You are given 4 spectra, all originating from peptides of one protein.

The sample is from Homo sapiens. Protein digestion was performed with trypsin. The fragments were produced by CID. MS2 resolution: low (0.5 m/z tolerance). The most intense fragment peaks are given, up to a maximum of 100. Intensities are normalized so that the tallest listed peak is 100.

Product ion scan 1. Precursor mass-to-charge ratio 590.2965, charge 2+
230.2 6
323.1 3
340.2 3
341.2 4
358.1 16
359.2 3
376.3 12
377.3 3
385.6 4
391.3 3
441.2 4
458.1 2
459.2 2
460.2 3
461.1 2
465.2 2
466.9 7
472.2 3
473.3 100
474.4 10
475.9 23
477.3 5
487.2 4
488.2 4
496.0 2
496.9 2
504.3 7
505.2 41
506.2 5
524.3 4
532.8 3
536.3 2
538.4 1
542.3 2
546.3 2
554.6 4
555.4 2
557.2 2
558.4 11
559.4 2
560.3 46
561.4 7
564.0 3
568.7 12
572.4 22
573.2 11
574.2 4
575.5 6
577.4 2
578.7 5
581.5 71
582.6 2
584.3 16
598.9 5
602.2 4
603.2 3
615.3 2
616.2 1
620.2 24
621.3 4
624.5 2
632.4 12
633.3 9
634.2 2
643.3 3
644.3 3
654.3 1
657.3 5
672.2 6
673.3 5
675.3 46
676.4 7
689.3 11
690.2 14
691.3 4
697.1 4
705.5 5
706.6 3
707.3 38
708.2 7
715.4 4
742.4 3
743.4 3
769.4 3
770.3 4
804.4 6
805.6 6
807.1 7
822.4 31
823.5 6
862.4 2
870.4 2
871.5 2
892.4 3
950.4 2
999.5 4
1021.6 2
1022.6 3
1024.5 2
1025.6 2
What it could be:
#1 DNQFDSPK[+229.1629] (0.99)
Interpreted peaks: 230.2: b_2; 341.2: b_3-NH3; 358.1: b_3; 376.3: y_1; 377.3: y_1 isotope; 473.3: y_2; 474.4: y_2 isotope; 475.9: y_6^2; 487.2: b_4-H2O; 488.2: b_4-NH3; 505.2: b_4; 506.2: b_4 isotope; 560.3: y_3; 561.4: y_3 isotope; 581.5: prec-H2O^2; 602.2: b_5-H2O; 620.2: b_5; 621.3: b_5 isotope; 675.3: y_4; 676.4: y_4 isotope; 689.3: b_6-H2O; 690.2: b_6-NH3; 691.3: b_6-NH3 isotope; 707.3: b_6; 708.2: b_6 isotope; 822.4: y_5; 823.5: y_5 isotope

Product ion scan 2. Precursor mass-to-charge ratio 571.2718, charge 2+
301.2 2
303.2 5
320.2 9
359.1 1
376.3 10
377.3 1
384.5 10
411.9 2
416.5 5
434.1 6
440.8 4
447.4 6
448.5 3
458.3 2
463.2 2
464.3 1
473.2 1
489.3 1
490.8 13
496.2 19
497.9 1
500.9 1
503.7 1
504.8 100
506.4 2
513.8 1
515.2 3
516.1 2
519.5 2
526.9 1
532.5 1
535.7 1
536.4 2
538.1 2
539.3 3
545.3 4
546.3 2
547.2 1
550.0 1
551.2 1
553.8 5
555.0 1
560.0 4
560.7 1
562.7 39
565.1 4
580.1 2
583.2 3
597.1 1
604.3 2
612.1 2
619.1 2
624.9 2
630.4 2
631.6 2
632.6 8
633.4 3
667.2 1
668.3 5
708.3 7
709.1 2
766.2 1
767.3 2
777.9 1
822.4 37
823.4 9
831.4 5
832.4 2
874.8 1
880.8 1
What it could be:
#1 [+229.1629]-EVSYNWD (0.95)
Interpreted peaks: 320.2: y_2; 434.1: y_3; 458.3: b_2; 545.3: b_3; 546.3: b_3 isotope; 562.7: prec-H2O^2; 708.3: b_4; 709.1: b_4 isotope; 822.4: b_5; 823.4: b_5 isotope

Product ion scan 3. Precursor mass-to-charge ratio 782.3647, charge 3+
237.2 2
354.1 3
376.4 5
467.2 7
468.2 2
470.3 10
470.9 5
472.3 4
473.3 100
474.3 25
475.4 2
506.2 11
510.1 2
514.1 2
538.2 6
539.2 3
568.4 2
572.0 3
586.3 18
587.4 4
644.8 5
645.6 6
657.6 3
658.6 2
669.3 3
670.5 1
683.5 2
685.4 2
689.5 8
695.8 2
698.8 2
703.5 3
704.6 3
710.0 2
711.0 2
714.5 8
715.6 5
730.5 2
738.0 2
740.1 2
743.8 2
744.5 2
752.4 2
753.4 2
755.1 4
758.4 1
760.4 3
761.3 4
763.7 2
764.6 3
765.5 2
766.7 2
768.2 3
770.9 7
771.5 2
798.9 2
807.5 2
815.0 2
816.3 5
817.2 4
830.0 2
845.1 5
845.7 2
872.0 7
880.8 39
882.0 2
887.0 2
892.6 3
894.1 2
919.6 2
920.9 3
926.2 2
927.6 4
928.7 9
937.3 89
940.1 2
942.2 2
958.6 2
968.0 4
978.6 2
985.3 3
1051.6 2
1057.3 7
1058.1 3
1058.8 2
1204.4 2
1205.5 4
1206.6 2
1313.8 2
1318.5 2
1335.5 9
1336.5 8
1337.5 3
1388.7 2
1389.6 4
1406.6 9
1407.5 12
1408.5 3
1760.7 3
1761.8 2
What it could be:
#1 DNDSESDYMFMAPGAGAIPK[+229.1629] (0.99)
Interpreted peaks: 376.4: y_1; 470.3: y_8^2; 473.3: y_2; 474.3: y_2 isotope; 506.2: y_9^2; 586.3: y_3; 587.4: y_3 isotope; 644.8: y_11^2; 657.6: y_4; 714.5: y_5; 816.3: b_15^2; 880.8: b_17^2; 926.2: b_8; 928.7: b_18-NH3^2; 937.3: b_18^2; 1057.3: b_9; 1335.5: b_11; 1336.5: b_11 isotope; 1406.6: b_12

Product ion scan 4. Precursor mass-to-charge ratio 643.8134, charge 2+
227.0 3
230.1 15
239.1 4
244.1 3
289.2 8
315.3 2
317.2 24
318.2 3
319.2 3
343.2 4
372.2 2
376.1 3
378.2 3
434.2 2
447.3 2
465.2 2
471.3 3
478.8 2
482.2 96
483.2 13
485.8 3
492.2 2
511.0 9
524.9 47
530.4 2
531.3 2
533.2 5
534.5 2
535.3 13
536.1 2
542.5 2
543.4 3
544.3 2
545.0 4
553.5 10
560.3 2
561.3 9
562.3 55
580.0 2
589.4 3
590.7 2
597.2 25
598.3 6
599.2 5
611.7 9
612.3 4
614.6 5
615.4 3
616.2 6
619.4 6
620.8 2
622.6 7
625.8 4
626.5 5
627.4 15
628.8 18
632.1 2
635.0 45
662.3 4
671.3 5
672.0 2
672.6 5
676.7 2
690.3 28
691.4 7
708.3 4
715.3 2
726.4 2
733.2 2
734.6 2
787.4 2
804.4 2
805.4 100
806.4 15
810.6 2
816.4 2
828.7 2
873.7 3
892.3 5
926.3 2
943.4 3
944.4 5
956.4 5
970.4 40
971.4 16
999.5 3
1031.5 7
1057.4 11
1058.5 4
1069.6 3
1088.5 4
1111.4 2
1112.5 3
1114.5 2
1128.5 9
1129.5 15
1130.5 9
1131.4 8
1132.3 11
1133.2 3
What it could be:
#1 [+229.1629]-SPFEDSRGY (0.99)
Interpreted peaks: 239.1: y_2; 289.2: a_1; 317.2: b_1; 378.2: y_3-NH3; 465.2: y_4-NH3; 482.2: y_4; 483.2: y_4 isotope; 524.9: b_7^2; 533.2: a_3; 543.4: b_3-H2O; 553.5: b_8^2; 561.3: b_3; 597.2: y_5; 598.3: y_5 isotope; 635.0: prec-H2O^2; 662.3: a_4; 690.3: b_4; 691.4: b_4 isotope; 708.3: y_6-H2O; 787.4: b_5-H2O; 805.4: b_5; 806.4: b_5 isotope; 892.3: b_6; 970.4: y_8; 971.4: y_8 isotope; 1031.5: b_7-NH3; 1088.5: b_8-NH3

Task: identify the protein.
Insulin receptor substrate 4 (IRS4, O14654).

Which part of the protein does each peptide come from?
SPFEDSRGY (735-743), DNDSESDYMFMAPGAGAIPK (772-791), EVSYNWD (844-850), DNQFDSPK (1247-1254).

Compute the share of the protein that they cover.
44 of 1257 residues covered (4%).